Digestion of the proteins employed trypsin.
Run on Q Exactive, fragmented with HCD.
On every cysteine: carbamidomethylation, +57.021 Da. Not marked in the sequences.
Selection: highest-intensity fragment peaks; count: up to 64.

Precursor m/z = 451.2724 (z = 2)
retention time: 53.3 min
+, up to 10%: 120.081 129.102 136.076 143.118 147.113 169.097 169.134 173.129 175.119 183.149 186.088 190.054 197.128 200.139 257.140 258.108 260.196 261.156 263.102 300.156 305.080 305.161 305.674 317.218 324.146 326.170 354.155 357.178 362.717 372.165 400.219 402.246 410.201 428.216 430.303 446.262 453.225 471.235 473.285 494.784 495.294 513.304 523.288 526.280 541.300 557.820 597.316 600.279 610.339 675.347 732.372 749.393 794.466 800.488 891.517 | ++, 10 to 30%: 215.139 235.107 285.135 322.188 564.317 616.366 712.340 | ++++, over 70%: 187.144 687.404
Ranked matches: {"TLAGELGIK": "99%"}
Modified residues: none | Molecular formula: C40H72N10O13 | Monoisotopic mass: 900.5280 Da | Explained intensity: 54% | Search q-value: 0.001 | Neutral mass: 900.530 Da
Matched peaks:
187.144  a2
687.404  y7
215.139  b2
616.366  y6
317.218  y3
430.303  y4
129.102  y1-H2O
147.113  y1
197.128  b2-H2O
300.156  int. GEL
260.196  y2
800.488  y8
258.108  int. AGE
357.178  int. GELG